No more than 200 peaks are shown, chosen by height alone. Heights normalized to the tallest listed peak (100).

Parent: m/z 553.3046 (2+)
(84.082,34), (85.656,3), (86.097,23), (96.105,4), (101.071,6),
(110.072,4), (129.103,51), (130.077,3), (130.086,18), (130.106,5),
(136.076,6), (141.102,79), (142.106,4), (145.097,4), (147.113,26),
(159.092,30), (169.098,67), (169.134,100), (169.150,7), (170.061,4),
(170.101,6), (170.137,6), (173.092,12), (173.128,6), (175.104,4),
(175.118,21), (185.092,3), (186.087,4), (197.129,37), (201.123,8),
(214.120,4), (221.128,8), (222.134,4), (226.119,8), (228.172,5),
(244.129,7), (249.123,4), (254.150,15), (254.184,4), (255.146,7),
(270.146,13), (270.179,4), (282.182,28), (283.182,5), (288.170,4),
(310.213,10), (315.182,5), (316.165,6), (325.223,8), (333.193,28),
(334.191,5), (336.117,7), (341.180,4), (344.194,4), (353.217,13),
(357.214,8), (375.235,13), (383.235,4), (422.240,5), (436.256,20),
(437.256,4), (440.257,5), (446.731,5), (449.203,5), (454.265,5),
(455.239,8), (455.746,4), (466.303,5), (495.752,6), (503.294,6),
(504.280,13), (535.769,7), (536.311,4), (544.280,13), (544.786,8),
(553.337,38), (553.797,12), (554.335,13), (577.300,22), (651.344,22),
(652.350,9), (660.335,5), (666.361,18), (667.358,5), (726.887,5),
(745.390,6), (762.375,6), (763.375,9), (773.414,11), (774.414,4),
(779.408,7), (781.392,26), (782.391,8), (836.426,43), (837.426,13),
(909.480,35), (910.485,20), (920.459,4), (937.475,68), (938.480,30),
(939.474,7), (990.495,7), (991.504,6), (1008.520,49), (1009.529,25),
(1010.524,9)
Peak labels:
169.13: a2
129.10: y1-H2O
197.13: b2
909.48: y7
84.08: immonium K-NH3
159.09: immonium W
333.19: y2
147.11: y1
781.39: y6
86.10: immonium L/I
910.49: y7 iso1
666.36: y5
130.09: y1-NH3
773.41: b7
763.38: y6-H2O
782.39: y6 iso1
455.24: y7++
325.22: b3
336.12: internal DYG
136.08: immonium Y
316.17: y2-NH3
503.29: y4
667.36: y5 iso1
449.20: internal DYGI
130.11: y1-H2O iso1
315.18: y2-H2O
660.34: b6
440.26: b4
446.73: y7-NH3++
422.24: b4-H2O
774.41: b7 iso1
First choice: PVKDYGIWK (99%)
Modifications: none
Formula: C54H80N12O13
Mass error: -1.9 ppm
Share of listed intensity explained: 38%
Bond coverage: 7 of 8
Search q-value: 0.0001
Protein: LTD domain-containing protein (ASPBRDRAFT_61553, A0A1L9V2F2)
Residues: 2-10
Taxon: Aspergillus brasiliensis
Order taken from the database: P1-V2

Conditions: The sample is from Aspergillus brasiliensis CBS 101740. Sample conditions: strain: CBS 101740; material: conidia; treatment: pulsed light; dose: 1.24 J/cm2. Protease used: trypsin. Spectra were acquired on Q Exactive HF.